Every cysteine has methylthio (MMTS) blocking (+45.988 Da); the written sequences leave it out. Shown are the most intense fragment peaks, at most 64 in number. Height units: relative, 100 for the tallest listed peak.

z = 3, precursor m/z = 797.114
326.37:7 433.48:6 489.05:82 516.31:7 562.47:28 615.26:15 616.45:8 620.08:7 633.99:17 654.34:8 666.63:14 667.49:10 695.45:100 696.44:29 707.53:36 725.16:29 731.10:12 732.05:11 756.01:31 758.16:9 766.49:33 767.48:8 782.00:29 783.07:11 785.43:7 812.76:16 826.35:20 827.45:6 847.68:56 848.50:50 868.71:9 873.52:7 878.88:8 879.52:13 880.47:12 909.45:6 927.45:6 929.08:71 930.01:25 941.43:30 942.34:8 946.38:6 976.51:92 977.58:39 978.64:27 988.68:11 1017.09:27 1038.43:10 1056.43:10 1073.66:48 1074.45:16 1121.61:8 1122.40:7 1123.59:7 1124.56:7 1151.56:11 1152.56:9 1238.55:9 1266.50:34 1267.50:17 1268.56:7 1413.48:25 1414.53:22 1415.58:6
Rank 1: IIGAIDAATDPIDFPLAPALGIPK
Conf.: high
Next best: none
Chemical formula: C112H181N25O32
Monoisotopic mass: 2388.3304 Da
Matched intensity: 68%
Cleavages seen: 13 of 23
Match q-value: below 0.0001
Taxon: Bemisia tabaci
Precursor neutral mass: 2388.320 Da
Residues whose order the peaks leave open: I1-A7, A8-T9, P18-L20, P23-K24
Interpreted peaks:
326.37 7 ?
433.48 6 ?
489.05 82 y_10(2+)
516.31 7 ?
562.47 28 y_11(2+)
615.26 15 ?
616.45 8 ?
620.08 7 y_12(2+)
633.99 17 b_13(2+)
654.34 8 b_7
666.63 14 ?
667.49 10 ?
695.45 100 y_7
696.44 29 y_7 13C
707.53 36 b_14(2+)
725.16 29 y_14(2+) or b_8
731.10 12 ?
732.05 11 ?
756.01 31 b_15(2+)
758.16 9 ?
766.49 33 y_8
767.48 8 y_8 13C
782.00 29 ?
783.07 11 ?
785.43 7 ?
812.76 16 b_16(2+)
826.35 20 b_9
827.45 6 b_9 13C
847.68 56 b_17(2+)
848.50 50 ?
868.71 9 y_17(2+)
873.52 7 ?
878.88 8 ?
879.52 13 y_9
880.47 12 ?
909.45 6 ?
927.45 6 ?
929.08 71 ?
930.01 25 ?
941.43 30 b_10
942.34 8 b_10 13C
946.38 6 ?
976.51 92 y_10
977.58 39 y_10 13C
978.64 27 ?
988.68 11 b_20(2+)
1017.09 27 b_21(2+)
1038.43 10 b_11
1056.43 10 ?
1073.66 48 b_22(2+)
1074.45 16 ?
1121.61 8 ?
1122.40 7 ?
1123.59 7 ?
1124.56 7 ?
1151.56 11 b_12
1152.56 9 b_12 13C
1238.55 9 y_12
1266.50 34 b_13
1267.50 17 b_13 13C
1268.56 7 ?
1413.48 25 b_14
1414.53 22 b_14 13C
1415.58 6 ?

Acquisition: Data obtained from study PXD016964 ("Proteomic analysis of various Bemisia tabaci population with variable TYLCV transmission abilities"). The origin of the sample is Bemisia tabaci. Adults ground in liquid nitrogen, TCA-acetone precipitation, urea solubilisation, DTT reduction, MMTS blocking, trypsin digestion, SPE desalting; nanoLC C18 on LTQ Orbitrap Velos, top-10 DDA, triplicate injections with blanks. Experimental condition: material: whole adult insects; medium: cotton seedlings. Proteolytic enzyme: trypsin. Instrument | LTQ Orbitrap Velos. MS2 resolution: low (0.5 m/z tolerance).